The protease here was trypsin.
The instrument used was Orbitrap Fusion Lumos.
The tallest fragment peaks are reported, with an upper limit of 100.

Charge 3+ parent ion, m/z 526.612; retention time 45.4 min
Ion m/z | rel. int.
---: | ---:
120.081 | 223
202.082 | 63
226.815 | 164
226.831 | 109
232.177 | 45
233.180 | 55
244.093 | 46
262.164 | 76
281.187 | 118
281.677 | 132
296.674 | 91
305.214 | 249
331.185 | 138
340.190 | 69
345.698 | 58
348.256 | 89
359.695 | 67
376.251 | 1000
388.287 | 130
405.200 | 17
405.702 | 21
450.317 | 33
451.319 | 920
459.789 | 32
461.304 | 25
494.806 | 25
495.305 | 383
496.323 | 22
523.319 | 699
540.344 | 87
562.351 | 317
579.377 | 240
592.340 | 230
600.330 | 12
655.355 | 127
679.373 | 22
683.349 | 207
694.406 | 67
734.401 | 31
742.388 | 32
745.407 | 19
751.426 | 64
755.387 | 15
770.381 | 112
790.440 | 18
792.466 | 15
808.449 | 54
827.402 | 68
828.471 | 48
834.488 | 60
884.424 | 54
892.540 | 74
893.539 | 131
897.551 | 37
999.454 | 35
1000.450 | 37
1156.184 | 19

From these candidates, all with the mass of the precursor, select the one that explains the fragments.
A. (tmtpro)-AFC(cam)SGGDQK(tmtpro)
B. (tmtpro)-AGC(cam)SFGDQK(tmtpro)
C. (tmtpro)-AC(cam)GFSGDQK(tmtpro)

A
Match counts for b and y ions: 12 for A, 8 for B and 8 for C.

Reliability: confident, 99%
Identified fragments:
120.081 Imm-F
202.082 SGG internal
244.093 DQ internal
281.677 y2-NH3 2+
305.214 tag ion
348.256 a1
376.251 b1
451.319 y1
523.319 b2
562.351 y2-NH3
579.377 y2
655.355 a3
683.349 b3
694.406 y3
734.401 y4-NH3
742.388 a4
751.426 y4
770.381 b4
790.440 y5-H2O
808.449 y5
827.402 b5
884.424 b6
999.454 b7
1000.450 b7 M+1